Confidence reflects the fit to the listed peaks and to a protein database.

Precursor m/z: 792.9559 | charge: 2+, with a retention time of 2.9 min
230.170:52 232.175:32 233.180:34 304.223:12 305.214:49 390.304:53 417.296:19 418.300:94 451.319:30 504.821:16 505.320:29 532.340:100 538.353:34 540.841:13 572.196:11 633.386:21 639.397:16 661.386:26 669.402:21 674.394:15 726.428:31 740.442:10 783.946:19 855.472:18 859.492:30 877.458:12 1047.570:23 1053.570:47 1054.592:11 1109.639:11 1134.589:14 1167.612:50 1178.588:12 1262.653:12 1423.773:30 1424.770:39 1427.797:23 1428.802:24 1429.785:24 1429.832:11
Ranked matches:
1) (+304.21)-INPTESTSK(+304.21) [confident]
Formula: C56[13C]14H119N13[15N]4O23
Precursor error: -2.7 ppm
Intensity explained: 54%
From protein: Motile sperm domain-containing protein 2 (MOSPD2, Q8NHP6)
Residues: 294-302
Neutral mass: 1583.897 Da
Assignments:
ion	m/z
b2	532.340
b1	418.300
a1	390.304
y8	1167.612
whole tag	305.214
y7	1053.570
y2	538.353
y4	726.428
b5	859.492
y1	451.319
b7	1047.570
precursor-H2O++	783.946
y5	855.472
y3	639.397
b8	1134.589

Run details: Organism: Homo sapiens. Sample conditions: run type: fraction series; material: spinal cord tissue; extract: high-pH reversed-phase peptide fraction; fraction: 87. The enzyme used for digestion was trypsin. Instrument and fragmentation method: Orbitrap Astral, HCD.